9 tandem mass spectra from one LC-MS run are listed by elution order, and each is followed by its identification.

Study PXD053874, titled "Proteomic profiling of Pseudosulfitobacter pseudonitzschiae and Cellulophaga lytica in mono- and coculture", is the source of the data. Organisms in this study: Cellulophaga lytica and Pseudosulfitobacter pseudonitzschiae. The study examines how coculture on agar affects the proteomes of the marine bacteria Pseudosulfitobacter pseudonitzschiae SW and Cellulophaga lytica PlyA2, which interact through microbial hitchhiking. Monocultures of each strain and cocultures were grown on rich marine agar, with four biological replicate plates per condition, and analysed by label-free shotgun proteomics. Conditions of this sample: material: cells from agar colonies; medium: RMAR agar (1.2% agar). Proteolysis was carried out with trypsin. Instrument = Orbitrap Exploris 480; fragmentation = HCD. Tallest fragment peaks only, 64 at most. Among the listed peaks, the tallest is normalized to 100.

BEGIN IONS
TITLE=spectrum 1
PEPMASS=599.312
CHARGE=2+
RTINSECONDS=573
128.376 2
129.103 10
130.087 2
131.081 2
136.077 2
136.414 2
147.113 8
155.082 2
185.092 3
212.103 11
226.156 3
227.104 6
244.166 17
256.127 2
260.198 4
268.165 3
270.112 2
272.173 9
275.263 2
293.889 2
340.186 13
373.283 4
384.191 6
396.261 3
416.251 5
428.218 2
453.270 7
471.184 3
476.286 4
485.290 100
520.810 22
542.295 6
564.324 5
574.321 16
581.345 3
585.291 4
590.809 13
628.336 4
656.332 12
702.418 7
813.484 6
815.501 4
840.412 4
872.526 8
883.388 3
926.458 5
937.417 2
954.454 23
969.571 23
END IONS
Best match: RWNQAPSNPK
Match confidence: 0.99
Calculated mass: 1196.6051 Da
Explained intensity: 24%
Organism: Cellulophaga lytica
Order taken from the database: R1-W2, N3-Q4, P6-S7
Fragment matches: 129.103 y(1)-18, 130.087 y(1)-17, 147.113 y(1), 226.156 y(2)-18, 244.166 y(2), 428.218 y(8)^2, 542.295 y(5), 585.291 b(4), 628.336 a(5), 656.332 b(5), 840.412 b(7), 926.458 a(8), 954.454 b(8)
Likely co-fragmented peptide: ASAPGLKPVSGSK [z=2] - 384.191 b(5), 574.321 y(6), 702.418 y(7), 815.501 y(8), 872.526 y(9), 969.571 y(10)

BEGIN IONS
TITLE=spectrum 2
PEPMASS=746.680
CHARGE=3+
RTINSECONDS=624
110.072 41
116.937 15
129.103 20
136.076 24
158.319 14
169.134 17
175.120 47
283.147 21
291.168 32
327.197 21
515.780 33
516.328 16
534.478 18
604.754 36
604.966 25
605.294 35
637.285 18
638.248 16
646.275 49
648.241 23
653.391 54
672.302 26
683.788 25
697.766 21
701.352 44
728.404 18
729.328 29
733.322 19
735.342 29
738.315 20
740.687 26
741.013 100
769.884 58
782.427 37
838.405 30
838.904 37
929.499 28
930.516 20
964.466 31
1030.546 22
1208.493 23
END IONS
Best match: YFDHHHAANDTFEHVNKR
Match confidence: 0.99
Calculated mass: 2237.0151 Da
Explained intensity: 66%
Organism: Cellulophaga lytica
Order taken from the database: Y1-F2, A7-D10, V15-K17
Fragment matches: 110.072 immonium H, 136.076 immonium Y, 175.120 y(1), 283.147 a(2), 327.197 y(5)^2, 515.780 y(8)^2, 516.328 y(4), 604.754 b(10)^2, 604.966 y(15)^3, 646.275 b(11)-18^2, 653.391 y(5), 701.352 y(12)^2, 740.687 precursor-18^3, 741.013 precursor-17^3, 769.884 y(13)^2, 782.427 y(6), 838.405 y(14)^2, 838.904 y(14)^2+i, 929.499 y(7), 964.466 y(16)^2, 1030.546 y(8), 1208.493 b(10)

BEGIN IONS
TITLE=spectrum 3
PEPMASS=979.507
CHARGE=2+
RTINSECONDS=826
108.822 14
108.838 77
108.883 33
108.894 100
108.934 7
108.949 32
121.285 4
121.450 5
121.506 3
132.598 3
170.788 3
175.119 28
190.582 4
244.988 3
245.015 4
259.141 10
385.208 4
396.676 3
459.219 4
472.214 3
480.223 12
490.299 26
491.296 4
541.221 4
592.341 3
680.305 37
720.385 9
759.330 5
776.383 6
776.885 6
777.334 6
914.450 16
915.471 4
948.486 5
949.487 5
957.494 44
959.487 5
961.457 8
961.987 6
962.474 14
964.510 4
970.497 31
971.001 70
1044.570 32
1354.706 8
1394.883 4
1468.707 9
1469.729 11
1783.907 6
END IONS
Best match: AASQTQGNRPQVTETITR
Match confidence: 0.90
Calculated mass: 1956.9977 Da
Explained intensity: 35%
Organism: Cellulophaga lytica
Order taken from the database: A1-T5, Q6-R9, P10-V12, T13-E14, T15-T17
Fragment matches: 175.119 y(1), 259.141 y(2)-17, 459.219 b(5), 490.299 y(4), 720.385 y(6), 776.383 b(15)-18^2, 776.885 b(15)-17^2, 914.450 b(9), 970.497 precursor-18^2, 971.001 precursor-17^2, 1044.570 y(9), 1354.706 y(12)-17, 1468.707 b(14), 1783.907 b(17)

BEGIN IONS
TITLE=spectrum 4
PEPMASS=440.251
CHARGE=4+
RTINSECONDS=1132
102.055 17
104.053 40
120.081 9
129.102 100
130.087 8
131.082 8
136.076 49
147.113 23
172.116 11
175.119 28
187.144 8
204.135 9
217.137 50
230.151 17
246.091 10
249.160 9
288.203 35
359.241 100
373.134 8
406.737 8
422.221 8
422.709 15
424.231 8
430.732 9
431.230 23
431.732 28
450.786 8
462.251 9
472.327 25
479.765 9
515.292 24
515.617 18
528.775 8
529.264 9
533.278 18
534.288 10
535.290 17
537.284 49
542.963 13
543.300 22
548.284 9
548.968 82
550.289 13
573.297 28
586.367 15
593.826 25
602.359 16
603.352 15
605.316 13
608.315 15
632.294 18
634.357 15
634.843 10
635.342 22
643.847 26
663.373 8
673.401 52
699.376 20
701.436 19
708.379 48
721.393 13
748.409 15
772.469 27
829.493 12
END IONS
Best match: ITKEQEEKVSNIALR
Match confidence: 0.99
Calculated mass: 1756.9683 Da
Explained intensity: 38%
Organism: Cellulophaga lytica
Order taken from the database: E4-E7
Fragment matches: 102.055 immonium E, 175.119 y(1), 187.144 a(2), 288.203 y(2), 359.241 y(3), 450.786 y(8)^2, 472.327 y(4), 515.292 y(13)^3, 534.288 b(9)-18^2, 543.300 b(9)^2, 548.968 y(14)^3, 586.367 y(5), 635.342 y(11)-17^2, 673.401 y(6), 699.376 y(12)-18^2, 708.379 y(12)^2, 772.469 y(7)

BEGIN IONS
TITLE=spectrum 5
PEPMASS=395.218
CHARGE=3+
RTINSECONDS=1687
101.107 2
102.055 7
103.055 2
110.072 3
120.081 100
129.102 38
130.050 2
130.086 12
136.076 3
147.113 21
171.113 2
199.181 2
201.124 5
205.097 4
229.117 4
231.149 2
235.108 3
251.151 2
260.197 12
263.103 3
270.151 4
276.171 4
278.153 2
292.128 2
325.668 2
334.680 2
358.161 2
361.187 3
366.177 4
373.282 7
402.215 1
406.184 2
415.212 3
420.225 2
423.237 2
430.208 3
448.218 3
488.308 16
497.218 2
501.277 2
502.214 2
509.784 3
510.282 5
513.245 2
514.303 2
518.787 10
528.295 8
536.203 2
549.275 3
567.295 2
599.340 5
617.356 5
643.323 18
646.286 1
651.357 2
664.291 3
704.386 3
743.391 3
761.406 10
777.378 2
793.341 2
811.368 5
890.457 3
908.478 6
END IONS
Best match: FKFGSEDLIK
Match confidence: 0.99
Calculated mass: 1182.6285 Da
Explained intensity: 76%
Organism: Cellulophaga lytica
Order taken from the database: none
Fragment matches: 101.107 immonium K, 102.055 immonium E, 120.081 immonium F, 129.102 y(1)-18, 130.086 y(1)-17, 147.113 y(1), 201.124 internal DL-28, 205.097 internal FG, 229.117 internal DL, 260.197 y(2), 276.171 b(2), 292.128 internal FGS, 358.161 internal EDL, 373.282 y(3), 406.184 b(7)^2, 420.225 internal KFGS, 423.237 b(3), 488.308 y(4), 509.784 y(9)-18^2, 510.282 y(9)-17^2, 518.787 y(9)^2, 549.275 b(5)-18, 567.295 b(5), 599.340 y(5)-18, 617.356 y(5), 704.386 y(6), 743.391 y(7)-18, 761.406 y(7), 793.341 b(7)-18, 811.368 b(7), 890.457 y(8)-18, 908.478 y(8)

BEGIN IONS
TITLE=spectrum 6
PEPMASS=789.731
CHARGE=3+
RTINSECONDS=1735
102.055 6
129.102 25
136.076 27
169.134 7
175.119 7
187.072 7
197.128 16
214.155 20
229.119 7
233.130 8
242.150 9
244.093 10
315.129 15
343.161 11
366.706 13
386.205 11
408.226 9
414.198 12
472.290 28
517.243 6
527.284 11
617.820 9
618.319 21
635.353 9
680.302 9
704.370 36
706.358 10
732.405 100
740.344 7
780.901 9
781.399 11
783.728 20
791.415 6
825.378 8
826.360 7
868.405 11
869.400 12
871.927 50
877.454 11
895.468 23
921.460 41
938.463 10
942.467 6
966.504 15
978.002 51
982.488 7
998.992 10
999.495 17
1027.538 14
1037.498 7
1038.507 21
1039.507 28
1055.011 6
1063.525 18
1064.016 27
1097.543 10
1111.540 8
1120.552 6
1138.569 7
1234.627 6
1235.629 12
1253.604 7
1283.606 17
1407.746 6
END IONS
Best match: QLENETAGIKGEMAYPYPISR
Match confidence: 0.99
Calculated mass: 2366.1576 Da
Explained intensity: 46%
Organism: Cellulophaga lytica
Order taken from the database: Q1-L2, N4-E5, T6-A7, G8-I9, G11-E12, P18-S20
Fragment matches: 102.055 immonium E, 136.076 immonium Y, 175.119 y(1), 187.072 internal GE, 214.155 a(2), 242.150 b(2), 244.093 internal EN, 366.706 y(6)^2, 472.290 y(4), 618.319 y(5)-17, 635.353 y(5), 706.358 y(12)^2, 732.405 y(6), 783.728 precursor-18^3, 791.415 y(14)^2, 825.378 b(8)-18, 826.360 b(8)-17, 877.454 y(16)^2, 895.468 y(7), 938.463 b(9)-18, 966.504 y(8), 998.992 y(18)^2, 999.495 y(18)^2+i, 1055.011 y(19)-17^2, 1063.525 y(19)^2, 1097.543 y(9), 1111.540 y(20)-17^2, 1253.604 b(12)-17, 1283.606 y(11)

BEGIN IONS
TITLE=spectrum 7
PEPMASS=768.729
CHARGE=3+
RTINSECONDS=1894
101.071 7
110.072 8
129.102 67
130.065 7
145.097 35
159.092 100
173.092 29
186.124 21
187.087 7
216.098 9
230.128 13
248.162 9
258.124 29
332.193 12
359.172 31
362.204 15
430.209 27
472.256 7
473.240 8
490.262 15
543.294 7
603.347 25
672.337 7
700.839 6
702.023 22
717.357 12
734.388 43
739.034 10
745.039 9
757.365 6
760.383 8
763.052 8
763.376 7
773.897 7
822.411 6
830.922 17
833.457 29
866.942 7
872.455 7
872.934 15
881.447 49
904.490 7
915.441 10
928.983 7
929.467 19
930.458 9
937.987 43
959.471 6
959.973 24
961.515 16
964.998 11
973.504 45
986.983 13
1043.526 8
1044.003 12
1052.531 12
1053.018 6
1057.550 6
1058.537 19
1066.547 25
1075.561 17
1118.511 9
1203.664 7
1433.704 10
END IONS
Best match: TAWALTNIDDKNGAVMLQNTK
Match confidence: 0.99
Calculated mass: 2303.1580 Da
Explained intensity: 78%
Organism: Cellulophaga lytica
Order taken from the database: T1-A2, T20-K21
Fragment matches: 101.071 immonium Q, 129.102 y(1)-18, 145.097 a(2), 159.092 immonium W, 173.092 b(2), 216.098 internal TN, 230.128 internal AW-28, 248.162 y(2), 258.124 internal AW, 359.172 b(3), 362.204 y(3), 430.209 b(4), 472.256 y(4)-18, 473.240 y(4)-17, 490.262 y(4), 543.294 b(5), 603.347 y(5), 672.337 b(12)^2, 700.839 b(13)^2, 717.357 y(13)^2, 734.388 y(6), 763.052 precursor-17^3, 773.897 y(14)^2, 822.411 y(15)-17^2, 830.922 y(15)^2, 833.457 y(7), 872.934 y(16)-17^2, 881.447 y(16)^2, 904.490 y(8), 928.983 y(17)-18^2, 929.467 y(17)-17^2, 937.987 y(17)^2, 961.515 y(9), 964.998 y(18)-17^2, 973.504 y(18)^2, 1057.550 y(10)-18, 1058.537 y(10)-17, 1066.547 y(19)^2, 1075.561 y(10), 1203.664 y(11), 1433.704 y(13)

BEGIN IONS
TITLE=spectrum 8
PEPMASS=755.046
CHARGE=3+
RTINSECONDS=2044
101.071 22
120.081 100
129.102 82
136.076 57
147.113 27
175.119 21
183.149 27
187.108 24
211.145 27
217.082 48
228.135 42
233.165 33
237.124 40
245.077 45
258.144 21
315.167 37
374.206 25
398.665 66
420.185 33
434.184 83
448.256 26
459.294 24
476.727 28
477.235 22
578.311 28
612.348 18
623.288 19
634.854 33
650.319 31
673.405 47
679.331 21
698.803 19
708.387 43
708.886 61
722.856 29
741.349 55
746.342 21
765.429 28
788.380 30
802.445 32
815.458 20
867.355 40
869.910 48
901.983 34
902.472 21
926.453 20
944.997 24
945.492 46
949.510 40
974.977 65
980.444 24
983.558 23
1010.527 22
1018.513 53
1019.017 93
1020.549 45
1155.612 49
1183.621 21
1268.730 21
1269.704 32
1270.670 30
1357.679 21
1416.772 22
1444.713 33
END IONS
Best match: GAVSPLYMSSSYAFEGVDVKR
Match confidence: 0.99
Calculated mass: 2262.0991 Da
Explained intensity: 33%
Organism: Cellulophaga lytica
Order taken from the database: G1-V3, G16-K20
Fragment matches: 101.071 a(2), 120.081 immonium F, 136.076 immonium Y, 175.119 y(1), 228.135 b(3), 258.144 internal AVS, 315.167 b(4), 374.206 internal PLY, 673.405 y(6), 679.331 y(18)^3, 722.856 y(13)^2, 788.380 y(14)^2, 802.445 y(7), 869.910 y(15)^2, 926.453 y(16)^2, 949.510 y(8), 974.977 y(17)^2, 1020.549 y(9), 1183.621 y(10), 1357.679 y(12), 1444.713 y(13)
Likely co-fragmented peptide: DENGKDHAIFSGDTLFLGDVGRPDLAQK [z=4] - 147.113 y(1), 245.077 b(2), 459.294 y(4), 867.355 b(8), 980.444 b(9), 983.558 y(9), 1155.612 y(11)

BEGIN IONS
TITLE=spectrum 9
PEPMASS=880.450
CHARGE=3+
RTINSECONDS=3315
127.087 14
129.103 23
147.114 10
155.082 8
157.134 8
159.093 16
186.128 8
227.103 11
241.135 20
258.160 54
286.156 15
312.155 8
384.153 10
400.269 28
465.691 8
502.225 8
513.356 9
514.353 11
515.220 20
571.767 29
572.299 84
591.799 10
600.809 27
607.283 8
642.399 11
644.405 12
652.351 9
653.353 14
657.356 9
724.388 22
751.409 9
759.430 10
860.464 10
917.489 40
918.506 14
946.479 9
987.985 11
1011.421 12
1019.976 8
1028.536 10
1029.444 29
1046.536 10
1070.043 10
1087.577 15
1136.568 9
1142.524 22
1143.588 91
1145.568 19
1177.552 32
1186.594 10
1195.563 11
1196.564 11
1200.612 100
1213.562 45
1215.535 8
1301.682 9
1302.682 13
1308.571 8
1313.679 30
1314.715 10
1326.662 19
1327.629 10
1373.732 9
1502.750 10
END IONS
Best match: EGESSPVDEVLAIIGPEGTDVDAVLK
Match confidence: 0.90
Calculated mass: 2638.3225 Da
Explained intensity: 57%
Organism: Cellulophaga lytica
Order taken from the database: E1-V10, V21-L25
Fragment matches: 127.087 internal GP-28, 129.103 y(1)-18, 147.114 y(1), 155.082 internal GP, 227.103 internal PE, 312.155 internal PVD, 572.299 y(11)^2, 591.799 y(12)-18^2, 600.809 y(12)^2, 644.405 y(6), 653.353 internal PVDEVL, 657.356 y(13)^2, 759.430 y(7), 860.464 y(8), 917.489 y(9), 1011.421 b(10)-18, 1028.536 y(10)-18, 1029.444 b(10), 1046.536 y(10), 1142.524 b(11), 1143.588 y(11), 1195.563 b(12)-18, 1196.564 b(12)-18+i, 1200.612 y(12), 1213.562 b(12), 1313.679 y(13), 1326.662 b(13)